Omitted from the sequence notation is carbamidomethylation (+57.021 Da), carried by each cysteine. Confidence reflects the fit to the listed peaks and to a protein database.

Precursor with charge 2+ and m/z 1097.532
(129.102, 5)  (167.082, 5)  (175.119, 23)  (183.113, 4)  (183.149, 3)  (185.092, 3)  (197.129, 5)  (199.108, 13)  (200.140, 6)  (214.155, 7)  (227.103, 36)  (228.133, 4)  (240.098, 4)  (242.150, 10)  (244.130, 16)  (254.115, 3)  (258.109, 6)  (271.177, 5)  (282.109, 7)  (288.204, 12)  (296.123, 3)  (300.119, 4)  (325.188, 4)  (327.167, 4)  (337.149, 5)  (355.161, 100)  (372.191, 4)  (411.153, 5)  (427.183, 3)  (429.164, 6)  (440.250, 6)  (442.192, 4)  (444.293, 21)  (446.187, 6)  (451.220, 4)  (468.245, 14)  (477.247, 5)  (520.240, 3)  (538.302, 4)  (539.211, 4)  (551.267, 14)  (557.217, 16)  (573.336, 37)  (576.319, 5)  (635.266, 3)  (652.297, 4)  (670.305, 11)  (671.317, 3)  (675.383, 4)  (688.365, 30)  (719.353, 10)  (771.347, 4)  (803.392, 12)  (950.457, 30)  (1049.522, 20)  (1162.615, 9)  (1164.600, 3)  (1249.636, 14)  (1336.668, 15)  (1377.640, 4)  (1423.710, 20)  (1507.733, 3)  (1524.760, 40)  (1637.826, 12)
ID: DSPEQITSSSLVFDDEGVIR
Reliability: very high, 99%
Chemical formula: C93H148N24O37
Share of listed intensity explained: 81%
Source protein: Carbon-nitrogen hydrolase (PMI3637, B4EX36)
Neutral mass: 2193.049 Da
Order not shown by the fragments: D1-P3, G17-V18
Fragment assignments: internal-PEQ (355.161), y14 (1524.760), y5 (573.336), internal-PE (227.103), y8 (950.457), y6 (688.365), y1 (175.119), y4 (444.293), y13 (1423.710), y9 (1049.522), b5 (557.217), y12 (1336.668), y11 (1249.636), internal-PEQI (468.245), internal-PE-CO (199.108), y2 (288.204), y7 (803.392), y15 (1637.826), b6 (670.305), internal-QI (242.150), y10 (1162.615), internal-QI-CO (214.155), b3-H2O (282.109), internal-EQ (258.109), b4 (429.164), y2-NH3 (271.177), b4-H2O (411.153), internal-SP-H2O (167.082), internal-PEQ-H2O (337.149), internal-EQ-H2O (240.098), b3 (300.119), b5-H2O (539.211), b7 (771.347), internal-SPEQ (442.192), b6-H2O (652.297), y14-NH3 (1507.733), internal-SP (185.092)

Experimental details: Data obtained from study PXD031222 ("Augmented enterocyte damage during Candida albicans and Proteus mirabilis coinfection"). Species in the dataset: Candida albicans and Proteus mirabilis HI4320. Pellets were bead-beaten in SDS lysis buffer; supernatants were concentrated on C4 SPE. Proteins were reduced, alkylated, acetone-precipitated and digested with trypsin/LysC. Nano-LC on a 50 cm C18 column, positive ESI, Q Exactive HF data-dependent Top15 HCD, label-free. Sample details: strain: HI4320; medium: KBM cell culture medium; treatment: none (unconditioned medium); time: 5 h. Enzyme used for proteolysis: trypsin. Acquisition was done on Q Exactive HF.